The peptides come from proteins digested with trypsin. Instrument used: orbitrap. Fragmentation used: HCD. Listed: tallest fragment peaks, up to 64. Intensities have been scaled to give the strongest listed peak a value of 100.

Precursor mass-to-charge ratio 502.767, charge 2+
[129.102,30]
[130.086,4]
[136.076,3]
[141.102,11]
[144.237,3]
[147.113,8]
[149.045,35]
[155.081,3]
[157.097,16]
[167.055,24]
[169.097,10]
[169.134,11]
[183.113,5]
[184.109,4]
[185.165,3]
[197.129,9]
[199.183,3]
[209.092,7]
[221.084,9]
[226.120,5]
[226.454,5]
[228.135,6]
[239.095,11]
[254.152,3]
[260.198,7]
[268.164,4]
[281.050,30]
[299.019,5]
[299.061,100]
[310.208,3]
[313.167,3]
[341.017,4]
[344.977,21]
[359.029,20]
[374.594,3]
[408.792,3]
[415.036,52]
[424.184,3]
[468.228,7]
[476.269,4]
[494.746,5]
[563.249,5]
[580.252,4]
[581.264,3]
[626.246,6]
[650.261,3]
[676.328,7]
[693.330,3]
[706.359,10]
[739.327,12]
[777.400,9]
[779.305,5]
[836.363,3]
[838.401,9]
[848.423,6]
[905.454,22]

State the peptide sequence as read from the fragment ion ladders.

Precursor m/z 502.767, charge 2+, neutral mass 1003.519 Da.

Start at 19.018 (water plus a proton) and follow the y series from the C-terminus:
y1 147.113: +128.095 = K
y2 260.198: +113.085 = L/I
y4 476.269: +216.071 = tentatively D + T, or E + S, order unknown
y6 706.359: +230.090 = tentatively E + T, or M + V, order unknown
y7 777.400: +71.041 = A
y8 848.423: +71.023 = A
y9 905.454: +57.031 = G
Taking the last y ion from MH+ leaves 99.07 = V

b series, N-terminal residue first, counted from a proton (1.007):
b? 157.097: +156.090 = tentatively R, or G + V, order unknown
b? 228.135: +71.038 = A

These singly charged ions give only part of the sequence: VGAA<gap 230.090><gap 216.071>LK. Any L could be I.

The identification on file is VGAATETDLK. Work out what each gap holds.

- TE: calculated 230.090, observed 230.090
- TD: calculated 216.075, observed 216.071
Whole peptide: calculated 1003.519 Da, measured 1003.519.

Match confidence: 99%
Interpreted peaks:
a2+	129.10
y9+	905.45
b2+	157.10
y6+	706.36
y7+	777.40
y1+	147.11
y2+	260.20
b3+	228.14
y8+	848.42
y4+	476.27
y1-NH3+	130.09